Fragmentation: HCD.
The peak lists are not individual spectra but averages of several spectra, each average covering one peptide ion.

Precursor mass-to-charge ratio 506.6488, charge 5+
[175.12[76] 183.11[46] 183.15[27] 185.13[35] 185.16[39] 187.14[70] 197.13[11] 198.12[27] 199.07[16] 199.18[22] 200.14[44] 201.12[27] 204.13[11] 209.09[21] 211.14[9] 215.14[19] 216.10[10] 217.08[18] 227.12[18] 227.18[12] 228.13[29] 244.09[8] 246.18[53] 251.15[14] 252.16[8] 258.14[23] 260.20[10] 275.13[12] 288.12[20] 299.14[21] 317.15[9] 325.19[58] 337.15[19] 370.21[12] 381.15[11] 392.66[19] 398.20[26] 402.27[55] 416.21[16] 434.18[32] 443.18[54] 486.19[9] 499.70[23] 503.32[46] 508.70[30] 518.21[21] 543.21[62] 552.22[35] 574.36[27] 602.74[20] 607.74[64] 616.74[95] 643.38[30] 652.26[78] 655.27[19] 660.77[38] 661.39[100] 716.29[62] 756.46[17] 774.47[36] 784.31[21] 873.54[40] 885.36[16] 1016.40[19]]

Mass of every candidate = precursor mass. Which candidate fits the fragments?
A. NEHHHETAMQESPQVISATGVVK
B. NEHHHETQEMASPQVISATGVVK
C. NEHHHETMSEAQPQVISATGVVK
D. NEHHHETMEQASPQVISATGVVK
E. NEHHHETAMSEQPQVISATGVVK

Answer: C
b and y ions with a match: 17 for A, 17 for B, 22 for C, 19 for D and 18 for E.

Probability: 99%
Fragment ions: 183.11 internal IS-H2O, 199.07 internal SE-H2O, 200.14 internal QV-CO, 201.12 internal IS, 216.10 a2, 217.08 internal SE, 228.13 internal QV, 244.09 b2, 246.18 y2, 252.16 y5 2+, 258.14 internal TGV, 275.13 internal HH, 288.12 internal SEA, 317.15 internal SATG, 325.19 internal PQV, 381.15 b3, 392.66 b6 2+, 402.27 y4, 434.18 b7-H2O 2+, 443.18 b7 2+, 499.70 b8-H2O 2+, 503.32 y5, 508.70 b8 2+, 518.21 b4, 543.21 b9-H2O 2+, 552.22 b9 2+, 574.36 y6, 607.74 b10-H2O 2+, 616.74 b10 2+, 643.38 y7-H2O, 652.26 b11 2+, 655.27 b5, 661.39 y7, 716.29 b12 2+, 756.46 y8-H2O, 774.47 y8, 784.31 b6, 873.54 y9, 885.36 b7, 1016.40 b8